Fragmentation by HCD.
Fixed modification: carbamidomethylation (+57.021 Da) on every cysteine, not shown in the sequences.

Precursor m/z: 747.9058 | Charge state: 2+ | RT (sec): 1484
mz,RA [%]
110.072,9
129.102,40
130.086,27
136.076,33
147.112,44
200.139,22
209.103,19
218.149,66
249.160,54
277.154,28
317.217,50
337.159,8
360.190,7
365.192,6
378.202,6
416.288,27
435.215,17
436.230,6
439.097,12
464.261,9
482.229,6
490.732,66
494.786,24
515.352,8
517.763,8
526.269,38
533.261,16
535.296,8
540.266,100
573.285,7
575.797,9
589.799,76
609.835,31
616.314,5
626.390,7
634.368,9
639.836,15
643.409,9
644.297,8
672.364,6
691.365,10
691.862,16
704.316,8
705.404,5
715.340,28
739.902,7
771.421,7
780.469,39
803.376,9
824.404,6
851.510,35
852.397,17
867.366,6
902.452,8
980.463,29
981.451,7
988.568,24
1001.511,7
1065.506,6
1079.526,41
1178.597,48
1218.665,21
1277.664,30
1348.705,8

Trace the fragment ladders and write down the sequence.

The neutral mass of the precursor (m/z 747.9058, 2+) is 1493.797 Da.

y ladder (C-terminus first), start = water + proton (19.018):
y1 147.112: +128.094 = K
y2 218.149: +71.037 = A
y3 317.217: +99.068 = V
y4 416.288: +99.071 = V
y5 515.352: +99.064 = V
y6 643.409: +128.057 = Q
y7 780.469: +137.060 = H
y8 851.510: +71.041 = A
y9 988.568: +137.058 = H
y11 1218.665: +230.097 = tentatively E + T, or M + V, order unknown
Mass difference, last y ion to MH+: 276.14 = tentatively L/I + Y, order unknown

In the b series, reading runs from the N-terminus and begins at a proton (1.007):
b2 277.154: +276.147 = tentatively L/I + Y, order unknown
b3 378.202: +101.048 = T
b5 644.297: +266.095 = tentatively E + H, order unknown
b6 715.340: +71.043 = A
b7 852.397: +137.057 = H
b8 980.463: +128.066 = Q
b9 1079.526: +99.063 = V
b10 1178.597: +99.071 = V
b11 1277.664: +99.067 = V
b12 1348.705: +71.041 = A
From the last b ion up to MH+ less water: 128.09 = K

From b 378.202, y 988.568 and the neutral mass: 129.04 = E

Putting the steps together: <gap 276.147>TEHAHQVVVAK. This is not a full sequence.

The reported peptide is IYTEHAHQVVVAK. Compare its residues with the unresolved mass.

The gap of 276.147 is IY, calculated 276.147.
Peptide mass: 1493.799 Da (calculated).

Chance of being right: 99%
Matched peaks:
110.07 → Imm-H
129.10 → y1-H2O+
130.09 → y1-NH3+
136.08 → Imm-Y
147.11 → y1+
200.14 → y2-H2O+
209.10 → internal-HA
218.15 → y2+
249.16 → a2+
277.15 → b2+
317.22 → y3+
337.16 → internal-AHQ
360.19 → b3-H2O+
365.19 → internal-HQV
378.20 → b3+
416.29 → y4+
436.23 → internal-AHQV
464.26 → internal-HQVV
490.73 → b8++
494.79 → y9++
515.35 → y5+
540.27 → b9++
589.80 → b10++
609.84 → y11++
626.39 → y6-NH3+
643.41 → y6+
644.30 → b5+
691.37 → y12++
691.86 → y12++ isotope
715.34 → b6+
780.47 → y7+
824.40 → a7+
851.51 → y8+
852.40 → b7+
980.46 → b8+
988.57 → y9+
1079.53 → b9+
1178.60 → b10+
1218.67 → y11+
1277.66 → b11+
1348.71 → b12+